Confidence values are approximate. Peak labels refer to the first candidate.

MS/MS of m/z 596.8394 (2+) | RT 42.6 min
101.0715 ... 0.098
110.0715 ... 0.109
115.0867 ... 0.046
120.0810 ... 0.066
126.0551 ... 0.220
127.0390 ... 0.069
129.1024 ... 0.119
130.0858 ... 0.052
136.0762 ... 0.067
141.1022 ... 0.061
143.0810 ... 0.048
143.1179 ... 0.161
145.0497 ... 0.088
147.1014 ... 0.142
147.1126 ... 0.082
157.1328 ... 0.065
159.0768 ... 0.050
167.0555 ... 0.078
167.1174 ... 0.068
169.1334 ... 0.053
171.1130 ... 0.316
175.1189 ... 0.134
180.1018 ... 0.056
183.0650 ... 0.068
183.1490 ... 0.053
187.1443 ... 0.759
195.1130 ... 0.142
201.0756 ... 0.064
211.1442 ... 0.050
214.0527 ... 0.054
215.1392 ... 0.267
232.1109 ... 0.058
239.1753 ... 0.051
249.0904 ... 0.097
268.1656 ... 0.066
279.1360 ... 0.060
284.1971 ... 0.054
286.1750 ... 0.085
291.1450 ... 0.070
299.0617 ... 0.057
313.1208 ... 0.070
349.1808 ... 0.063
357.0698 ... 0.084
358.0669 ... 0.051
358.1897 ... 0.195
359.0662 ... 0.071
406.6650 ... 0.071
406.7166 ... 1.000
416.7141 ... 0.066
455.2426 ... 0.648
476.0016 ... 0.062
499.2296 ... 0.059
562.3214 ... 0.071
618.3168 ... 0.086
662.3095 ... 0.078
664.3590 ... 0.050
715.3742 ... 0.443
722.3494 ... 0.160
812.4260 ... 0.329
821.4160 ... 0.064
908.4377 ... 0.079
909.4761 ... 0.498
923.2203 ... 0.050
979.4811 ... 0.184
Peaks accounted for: 175.1189 [y1 +R] | 618.3168 [y6] | 715.3742 [y7 +P] | 358.1897 [y7^2] | 812.4260 [y8 +P] | 406.7166 [y8^2] | 909.4761 [y9 +P] | 455.2426 [y9^2] | 171.1130 [b2 +VA] | 284.1971 [b3 +L] | 349.1808 [y7-H2O^2] | 143.1179 [a2] | 167.1174 [internal PP-CO] | 183.1490 [internal LP-CO] | 195.1130 [internal PP] | 211.1442 [internal LP]
Candidates, best first: {"VALPPPATSPSR": 0.99}
Theoretical neutral mass: 1191.6612 Da
Explained intensity: 48%
Bond coverage: 6 of 11
Species: Chlamydomonas reinhardtii
Neutral mass: 1191.664 Da
Probably co-isolated: TLASVC[Carbamidomethyl]GSLSAK (2+), giving 147.1126 [y1] | 215.1392 [b2] | 286.1750 [b3] | 562.3214 [y6] | 722.3494 [y7] | 821.4160 [y8] | 979.4811 [y10]

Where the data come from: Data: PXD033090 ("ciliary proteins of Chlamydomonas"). Sample from Chlamydomonas reinhardtii. The study asks how different transition zone proteins control the protein composition of cilia in Chlamydomonas reinhardtii. Cilia were isolated from wild type and three transition zone mutants (tctn1, cep290, nphp4) and profiled by label-free proteomics. Sample details: strain: 21gr (CC-1690, mt+); genotype: wild type; material: cilia. Peptides were produced with trypsin as the protease. Fragmentation by HCD; spectra measured on Q Exactive HF.